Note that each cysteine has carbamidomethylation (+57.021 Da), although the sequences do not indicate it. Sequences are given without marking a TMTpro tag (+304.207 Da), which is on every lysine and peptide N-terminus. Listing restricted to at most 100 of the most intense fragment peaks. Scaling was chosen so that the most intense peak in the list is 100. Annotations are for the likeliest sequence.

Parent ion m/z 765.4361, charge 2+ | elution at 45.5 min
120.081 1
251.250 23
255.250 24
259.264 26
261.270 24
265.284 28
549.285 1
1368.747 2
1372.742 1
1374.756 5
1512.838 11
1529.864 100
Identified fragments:
mz,ion
120.081,F immonium
1529.864,prec
Putative peptide: FNENNRK, probability 0.60 or none of these, probability 0.40
Neutral mass: 1528.858 Da

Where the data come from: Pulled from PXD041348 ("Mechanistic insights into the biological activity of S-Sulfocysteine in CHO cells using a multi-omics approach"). The analysed material came from Cricetulus griseus. Sample details: run type: fraction series; strain: CHO-K1 GS; material: cells; extract: tryptic peptides, high pH reversed-phase fraction; fraction: fraction 3. The proteins had been digested by trypsin. What were the spectra measured on? timsTOF Pro.